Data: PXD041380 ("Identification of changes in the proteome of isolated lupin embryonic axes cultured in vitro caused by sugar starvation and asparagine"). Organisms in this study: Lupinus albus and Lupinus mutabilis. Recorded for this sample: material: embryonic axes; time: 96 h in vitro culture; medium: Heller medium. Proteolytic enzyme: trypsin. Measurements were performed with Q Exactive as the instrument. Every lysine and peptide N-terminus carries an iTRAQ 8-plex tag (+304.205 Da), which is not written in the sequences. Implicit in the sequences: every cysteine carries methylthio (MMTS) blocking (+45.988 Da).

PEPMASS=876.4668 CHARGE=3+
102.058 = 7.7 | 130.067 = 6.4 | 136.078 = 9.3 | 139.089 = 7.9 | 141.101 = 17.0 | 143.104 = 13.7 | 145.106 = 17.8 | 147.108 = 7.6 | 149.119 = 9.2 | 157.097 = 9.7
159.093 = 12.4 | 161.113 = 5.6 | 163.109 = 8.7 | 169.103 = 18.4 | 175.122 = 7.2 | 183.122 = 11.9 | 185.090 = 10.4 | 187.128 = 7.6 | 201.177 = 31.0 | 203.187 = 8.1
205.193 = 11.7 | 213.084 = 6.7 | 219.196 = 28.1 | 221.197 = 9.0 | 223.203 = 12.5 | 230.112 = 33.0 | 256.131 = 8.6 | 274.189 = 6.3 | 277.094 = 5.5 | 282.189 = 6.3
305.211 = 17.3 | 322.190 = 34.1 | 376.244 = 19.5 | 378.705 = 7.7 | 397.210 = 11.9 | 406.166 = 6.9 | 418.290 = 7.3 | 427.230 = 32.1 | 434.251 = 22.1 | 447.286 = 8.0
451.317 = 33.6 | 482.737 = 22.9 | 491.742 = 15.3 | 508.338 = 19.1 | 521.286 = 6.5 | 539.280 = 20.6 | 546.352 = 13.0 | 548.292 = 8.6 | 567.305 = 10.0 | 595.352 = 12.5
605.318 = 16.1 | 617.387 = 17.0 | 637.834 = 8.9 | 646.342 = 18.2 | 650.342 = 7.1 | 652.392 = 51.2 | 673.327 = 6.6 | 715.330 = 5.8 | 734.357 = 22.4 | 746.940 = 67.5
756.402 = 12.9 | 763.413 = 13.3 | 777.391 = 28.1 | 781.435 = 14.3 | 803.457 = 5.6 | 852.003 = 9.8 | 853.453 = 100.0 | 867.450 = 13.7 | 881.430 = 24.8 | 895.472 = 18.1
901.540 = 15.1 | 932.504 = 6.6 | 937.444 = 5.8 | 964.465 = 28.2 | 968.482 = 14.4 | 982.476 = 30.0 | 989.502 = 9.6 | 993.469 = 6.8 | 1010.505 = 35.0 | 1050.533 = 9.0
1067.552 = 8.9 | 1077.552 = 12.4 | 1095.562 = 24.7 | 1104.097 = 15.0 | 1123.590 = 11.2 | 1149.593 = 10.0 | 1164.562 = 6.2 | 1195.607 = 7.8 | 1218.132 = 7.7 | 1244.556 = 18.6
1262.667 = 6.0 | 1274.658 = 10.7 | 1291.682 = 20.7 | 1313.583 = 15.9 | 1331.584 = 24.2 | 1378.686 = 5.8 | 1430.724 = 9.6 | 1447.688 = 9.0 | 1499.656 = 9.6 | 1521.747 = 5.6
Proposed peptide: ANDEFTLVSPAIDNDRGGK
Assignment confidence: fairly confident
PTMs: only the fixed ones
Share of listed intensity explained: 15%
Bond coverage: 7 of 18
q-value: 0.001
Annotation: 451.317 y1, 982.476 b6, 964.465 b6-H2O, 881.430 b5, 1095.562 b7, 734.357 b4, 508.338 y2, 305.211 whole tag, 605.318 b3, 1077.552 b7-H2O